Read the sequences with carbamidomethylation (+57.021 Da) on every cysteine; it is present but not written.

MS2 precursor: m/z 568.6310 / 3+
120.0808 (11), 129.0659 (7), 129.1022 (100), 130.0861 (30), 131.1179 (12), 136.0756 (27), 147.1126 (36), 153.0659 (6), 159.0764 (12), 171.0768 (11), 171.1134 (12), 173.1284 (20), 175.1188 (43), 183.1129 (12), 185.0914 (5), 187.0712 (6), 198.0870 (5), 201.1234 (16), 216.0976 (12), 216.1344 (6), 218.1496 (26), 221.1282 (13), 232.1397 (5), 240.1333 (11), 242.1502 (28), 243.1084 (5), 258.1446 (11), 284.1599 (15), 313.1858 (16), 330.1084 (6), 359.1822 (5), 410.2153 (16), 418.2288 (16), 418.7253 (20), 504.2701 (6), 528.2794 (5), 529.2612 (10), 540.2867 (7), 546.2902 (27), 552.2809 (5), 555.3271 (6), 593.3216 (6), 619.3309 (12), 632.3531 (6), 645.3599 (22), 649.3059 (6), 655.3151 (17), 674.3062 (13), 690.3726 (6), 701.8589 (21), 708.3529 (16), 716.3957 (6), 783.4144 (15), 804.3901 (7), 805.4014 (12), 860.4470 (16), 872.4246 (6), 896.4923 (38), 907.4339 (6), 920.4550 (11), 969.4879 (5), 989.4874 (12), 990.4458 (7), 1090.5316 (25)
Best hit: LSTPSKTEGSAVQAEAK [high]
Chemical formula: C71H122N20O28 | Calculated mass: 1702.8737 Da | Precursor mass error: -1.5 ppm | Matched intensity: 50% | Backbone bonds with an ion: 11 of 16 | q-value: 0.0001 | Protein's organism: Mus musculus | Observed mass: 1702.871 Da
Explained peaks:
120.0808 11 ?
129.0659 7 ?
129.1022 100 y1-H2O
130.0861 30 y1-NH3
131.1179 12 ?
136.0756 27 ?
147.1126 36 y1
153.0659 6 ?
159.0764 12 ?
171.0768 11 ?
171.1134 12 ?
173.1284 20 a2
175.1188 43 ?
183.1129 12 b2-H2O
185.0914 5 ?
187.0712 6 ?
198.0870 5 internal GSA-H2O
201.1234 16 b2
216.0976 12 internal GSA
216.1344 6 ?
218.1496 26 y2
221.1282 13 ?
232.1397 5 ?
240.1333 11 internal SAV-H2O
242.1502 28 ?
243.1084 5 ?
258.1446 11 internal SAV
284.1599 15 b3-H2O
313.1858 16 internal PSK
330.1084 6 ?
359.1822 5 ?
410.2153 16 ?
418.2288 16 y4
418.7253 20 ?
504.2701 6 ?
528.2794 5 y5-H2O
529.2612 10 y5-NH3
540.2867 7 ?
546.2902 27 y5
552.2809 5 ?
555.3271 6 ?
593.3216 6 ?
619.3309 12 ?
632.3531 6 ?
645.3599 22 y6
649.3059 6 ?
655.3151 17 ?
674.3062 13 ?
690.3726 6 ?
701.8589 21 y14^2
708.3529 16 ?
716.3957 6 y7
783.4144 15 ?
804.3901 7 ?
805.4014 12 ?
860.4470 16 y9
872.4246 6 ?
896.4923 38 ?
907.4339 6 ?
920.4550 11 ?
969.4879 5 ?
989.4874 12 y10
990.4458 7 ?
1090.5316 25 y11

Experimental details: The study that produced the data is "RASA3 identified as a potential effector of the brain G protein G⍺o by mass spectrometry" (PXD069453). The analysed material came from Mus musculus. Conditions of this sample: material: whole brain lysate immunoprecipitate; treatment: anti-Gαo IP, GDP; dose: 100 µM nucleotide; extract: gel plug in-gel tryptic digest. Digestion of the proteins employed trypsin. Acquired on Q Exactive Plus.